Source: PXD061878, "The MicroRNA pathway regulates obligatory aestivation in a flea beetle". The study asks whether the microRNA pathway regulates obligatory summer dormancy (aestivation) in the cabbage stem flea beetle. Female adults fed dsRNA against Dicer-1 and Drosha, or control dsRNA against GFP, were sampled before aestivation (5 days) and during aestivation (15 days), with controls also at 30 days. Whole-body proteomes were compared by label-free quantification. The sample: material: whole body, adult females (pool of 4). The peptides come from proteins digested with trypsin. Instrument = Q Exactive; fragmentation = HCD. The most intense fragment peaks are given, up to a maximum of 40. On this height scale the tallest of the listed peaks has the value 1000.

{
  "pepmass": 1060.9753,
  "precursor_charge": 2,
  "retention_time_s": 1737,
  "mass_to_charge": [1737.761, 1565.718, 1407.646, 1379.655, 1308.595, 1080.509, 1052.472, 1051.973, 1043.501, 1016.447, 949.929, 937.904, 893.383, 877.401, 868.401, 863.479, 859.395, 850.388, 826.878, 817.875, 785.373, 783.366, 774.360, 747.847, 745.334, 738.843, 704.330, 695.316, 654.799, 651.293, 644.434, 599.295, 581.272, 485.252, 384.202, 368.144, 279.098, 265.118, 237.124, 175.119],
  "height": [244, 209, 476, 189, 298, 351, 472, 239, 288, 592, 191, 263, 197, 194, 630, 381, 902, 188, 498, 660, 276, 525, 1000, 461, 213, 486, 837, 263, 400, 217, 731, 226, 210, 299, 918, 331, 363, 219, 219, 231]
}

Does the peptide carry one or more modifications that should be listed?
No, nothing to report.

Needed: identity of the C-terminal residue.
A, alanine.

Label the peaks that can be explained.
| m/z | ion |
|---|---|
| 237.124 | int. TY-CO |
| 265.118 | int. TY |
| 279.098 | int. YD |
| 368.144 | y3 |
| 384.202 | b3 |
| 485.252 | b4 |
| 581.272 | b5-H2O |
| 599.295 | b5 |
| 654.799 | b12 2+ |
| 695.316 | b13-H2O 2+ |
| 704.330 | b13 2+ |
| 738.843 | b14-H2O 2+ |
| 747.847 | b14 2+ |
| 774.360 | b15-H2O 2+ |
| 783.366 | b15 2+ |
| 785.373 | b6 |
| 817.875 | b16-H2O 2+ |
| 826.878 | b16 2+ |
| 868.401 | b7-H2O |
| 877.401 | b17 2+ |
| 937.904 | y18 2+ |
| 949.929 | b18-H2O 2+ |
| 1016.447 | b19 2+ |
| 1051.973 | precursor-H2O 2+ |
| 1052.472 | precursor-NH3 2+ |
| 1080.509 | b9 |
| 1308.595 | b12 |
| 1379.655 | a13 |
| 1407.646 | b13 |
| 1565.718 | b15 |
| 1737.761 | y17 |

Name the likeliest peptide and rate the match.
FVHTNWTGHGGNVSASTYDA, 0.99

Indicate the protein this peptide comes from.
6-phosphogluconate dehydrogenase, decarboxylating (PSYICH_LOCUS13550, A0A9P0D8A9), residues 462 to 481.

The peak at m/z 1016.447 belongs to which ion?
m/z 1016.447 represents b19 2+, namely the first 19 residues (FVHTNWTGHGGNVSASTYD), charge 2+.